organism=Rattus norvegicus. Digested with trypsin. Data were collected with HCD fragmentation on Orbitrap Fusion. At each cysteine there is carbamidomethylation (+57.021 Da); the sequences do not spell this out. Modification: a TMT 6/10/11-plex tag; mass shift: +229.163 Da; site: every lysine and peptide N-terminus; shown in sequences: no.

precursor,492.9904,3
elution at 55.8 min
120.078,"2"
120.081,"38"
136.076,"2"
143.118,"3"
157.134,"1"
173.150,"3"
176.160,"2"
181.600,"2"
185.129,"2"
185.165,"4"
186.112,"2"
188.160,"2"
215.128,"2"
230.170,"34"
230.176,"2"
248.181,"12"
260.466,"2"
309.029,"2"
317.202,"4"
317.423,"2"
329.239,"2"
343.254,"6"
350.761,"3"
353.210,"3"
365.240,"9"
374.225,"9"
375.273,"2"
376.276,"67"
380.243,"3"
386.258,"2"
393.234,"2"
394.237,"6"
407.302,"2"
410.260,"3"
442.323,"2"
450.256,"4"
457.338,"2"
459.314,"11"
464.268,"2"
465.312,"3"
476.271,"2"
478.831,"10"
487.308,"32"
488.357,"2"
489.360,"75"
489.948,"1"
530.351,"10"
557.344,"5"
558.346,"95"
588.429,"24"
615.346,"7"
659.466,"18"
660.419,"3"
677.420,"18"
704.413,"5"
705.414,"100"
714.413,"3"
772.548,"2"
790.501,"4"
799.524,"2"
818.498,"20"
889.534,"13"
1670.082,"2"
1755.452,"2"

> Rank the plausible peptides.
SGLAFLAVIK
How sure: very strong, 99%
Could also be: none found

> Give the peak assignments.
  376.28 y1
  489.36 y2
  588.43 y3
  659.47 y4
  772.55 y5
  317.20 b1
  374.23 b2
  487.31 b3
  558.35 b4
  705.41 b5
  818.50 b6
  889.53 b7
  459.31 a3
  530.35 a4
  677.42 a5
  790.50 a6
  157.13 int(LA-CO)
  185.13 int(LA)
  120.08 Imm-F
  230.17 whole tag

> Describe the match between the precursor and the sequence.
Error +0.8 ppm vs. calculated m/z 492.9900.

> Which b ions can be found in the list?
b1, b2, b3, b4, b5, b6 and b7.